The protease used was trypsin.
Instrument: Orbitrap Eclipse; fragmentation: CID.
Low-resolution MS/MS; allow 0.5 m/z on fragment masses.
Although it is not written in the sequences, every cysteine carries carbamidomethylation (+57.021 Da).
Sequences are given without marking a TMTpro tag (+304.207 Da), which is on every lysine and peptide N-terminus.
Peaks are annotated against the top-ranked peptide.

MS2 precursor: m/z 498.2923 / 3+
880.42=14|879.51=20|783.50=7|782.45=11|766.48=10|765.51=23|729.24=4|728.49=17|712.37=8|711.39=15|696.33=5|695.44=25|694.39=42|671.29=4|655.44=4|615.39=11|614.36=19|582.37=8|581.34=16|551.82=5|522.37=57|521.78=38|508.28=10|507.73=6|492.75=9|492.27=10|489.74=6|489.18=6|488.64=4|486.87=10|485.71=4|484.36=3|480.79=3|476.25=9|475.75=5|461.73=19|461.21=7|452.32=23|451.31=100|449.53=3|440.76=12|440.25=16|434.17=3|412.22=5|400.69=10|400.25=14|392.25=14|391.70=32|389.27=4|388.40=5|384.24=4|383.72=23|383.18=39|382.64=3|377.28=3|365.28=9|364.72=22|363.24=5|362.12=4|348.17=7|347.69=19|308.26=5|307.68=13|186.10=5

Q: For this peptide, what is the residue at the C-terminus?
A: K = lysine.

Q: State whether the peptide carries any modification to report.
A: None.

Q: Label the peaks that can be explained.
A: 451.31: y1; 614.36: y2; 307.68: y2++; 728.49: y3; 364.72: y3++; 400.25: y4++; 581.34: b2; 694.39: b3; 765.51: b4; 383.18: b4++; 879.51: b5; 440.25: b5++; 521.78: b6++; 711.39: y3-NH3; 782.45: y4-NH3; 492.27: p-H2O+++; 452.32: y1 M+1; 582.37: b2 M+1; 695.44: b3 M+1; 712.37: y3-NH3 M+1; 766.48: b4 M+1; 783.50: y4-NH3 M+1; 880.42: b5 M+1

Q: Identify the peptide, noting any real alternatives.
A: EFIANYK
Conf.: confident
Alternative assignments: -

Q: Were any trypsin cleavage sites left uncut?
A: It has none.

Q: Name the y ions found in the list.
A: y1, y2, y3 and y4.

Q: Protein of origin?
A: Branched-chain amino acid ABC transporter, amino acid-binding protein (KY5_1964, A0A291Q5U5), residues 310 to 316.